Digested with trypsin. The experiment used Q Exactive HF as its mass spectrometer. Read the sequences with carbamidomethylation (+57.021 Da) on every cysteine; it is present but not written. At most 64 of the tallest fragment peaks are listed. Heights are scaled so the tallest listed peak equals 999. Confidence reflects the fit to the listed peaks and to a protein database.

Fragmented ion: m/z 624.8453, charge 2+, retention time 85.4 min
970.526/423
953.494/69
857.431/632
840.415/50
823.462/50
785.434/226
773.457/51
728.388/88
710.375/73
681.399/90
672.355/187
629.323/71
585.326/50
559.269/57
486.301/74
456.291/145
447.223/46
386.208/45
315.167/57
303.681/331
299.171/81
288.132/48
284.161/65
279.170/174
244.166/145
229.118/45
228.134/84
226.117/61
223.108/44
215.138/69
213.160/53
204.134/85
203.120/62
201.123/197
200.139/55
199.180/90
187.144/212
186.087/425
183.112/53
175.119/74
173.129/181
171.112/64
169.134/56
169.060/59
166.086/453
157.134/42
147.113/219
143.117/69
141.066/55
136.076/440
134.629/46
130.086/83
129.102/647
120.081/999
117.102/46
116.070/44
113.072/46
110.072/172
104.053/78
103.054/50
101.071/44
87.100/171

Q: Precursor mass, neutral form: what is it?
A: 1247.676 Da. Working: subtract the proton mass 1.00728 from the m/z, then multiply by 2.

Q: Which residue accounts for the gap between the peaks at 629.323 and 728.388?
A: The gap comes to 99.065. The residue that fits is valine (V), residue mass 99.068.

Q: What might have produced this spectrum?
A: ANLSDKVEIIF (0.99)

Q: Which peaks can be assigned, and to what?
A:
  120.081 Imm-F
  166.086 y1+
  169.060 b2-NH3+
  173.129 LS-CO internal
  183.112 LS-H2O internal
  186.087 b2+
  200.139 NL-CO internal
  201.123 LS internal
  228.134 NL internal
  229.118 VE internal
  279.170 y2+
  299.171 b3+
  315.167 b6++
  386.208 b4+
  629.323 b6+
  710.375 b7-H2O+
  728.388 b7+
  840.415 b8-NH3+
  857.431 b8+
  953.494 b9-NH3+
  970.526 b9+

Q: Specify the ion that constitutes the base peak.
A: The peak at m/z 120.081 is assigned to Imm-F, which represents the immonium ion of phenylalanine.

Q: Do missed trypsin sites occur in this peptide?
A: The number of missed sites is 1: after K6.